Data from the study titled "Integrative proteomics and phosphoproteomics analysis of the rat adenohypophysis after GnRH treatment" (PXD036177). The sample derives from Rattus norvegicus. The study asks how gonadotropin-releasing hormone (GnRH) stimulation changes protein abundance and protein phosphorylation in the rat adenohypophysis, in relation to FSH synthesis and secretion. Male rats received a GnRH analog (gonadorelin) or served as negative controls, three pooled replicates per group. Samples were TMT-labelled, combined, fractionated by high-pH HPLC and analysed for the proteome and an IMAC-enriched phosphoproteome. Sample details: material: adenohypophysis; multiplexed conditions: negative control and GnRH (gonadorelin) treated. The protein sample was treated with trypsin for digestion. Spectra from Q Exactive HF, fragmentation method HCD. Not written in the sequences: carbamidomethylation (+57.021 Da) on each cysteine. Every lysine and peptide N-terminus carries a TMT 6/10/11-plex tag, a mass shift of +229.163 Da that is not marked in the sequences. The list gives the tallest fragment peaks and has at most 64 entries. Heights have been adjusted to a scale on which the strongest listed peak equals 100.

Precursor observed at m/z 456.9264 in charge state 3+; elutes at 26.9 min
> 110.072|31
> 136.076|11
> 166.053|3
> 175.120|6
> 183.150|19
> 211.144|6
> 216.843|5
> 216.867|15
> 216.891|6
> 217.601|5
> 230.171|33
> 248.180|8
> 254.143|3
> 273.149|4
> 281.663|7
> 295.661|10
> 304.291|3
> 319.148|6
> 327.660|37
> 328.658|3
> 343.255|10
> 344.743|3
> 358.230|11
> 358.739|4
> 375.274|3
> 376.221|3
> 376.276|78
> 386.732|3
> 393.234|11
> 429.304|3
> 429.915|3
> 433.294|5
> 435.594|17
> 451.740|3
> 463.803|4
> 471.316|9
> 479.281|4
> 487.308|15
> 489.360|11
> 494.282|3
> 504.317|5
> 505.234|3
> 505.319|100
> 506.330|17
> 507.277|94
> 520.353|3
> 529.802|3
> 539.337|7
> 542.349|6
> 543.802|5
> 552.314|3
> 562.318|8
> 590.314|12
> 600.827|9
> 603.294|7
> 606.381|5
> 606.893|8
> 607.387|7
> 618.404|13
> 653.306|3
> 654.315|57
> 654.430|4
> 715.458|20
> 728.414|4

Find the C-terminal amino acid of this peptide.
K, that is, lysine.

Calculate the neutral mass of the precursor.
Taking the proton mass 1.00728 off the m/z and then multiplying by 3 gives 1367.757 Da.

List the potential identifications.
1. YNM[+15.9949]PLEK (confidence 0.99)

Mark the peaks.
505.319 [y2] | 507.277 [b2] | 376.276 [y1] | 654.315 [b3] | 230.171 [cleaved tag] | 715.458 [y4] | 183.150 [internal-PL-28] | 435.594 [precursor-64^3] | 487.308 [y2-18] | 618.404 [y3] | 590.314 [b3-64] | 358.230 [y4^2] | 393.234 [b1] | 136.076 [immonium Y] | 211.144 [internal-PL] | 479.281 [a2]

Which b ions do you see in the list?
b1, b2 and b3.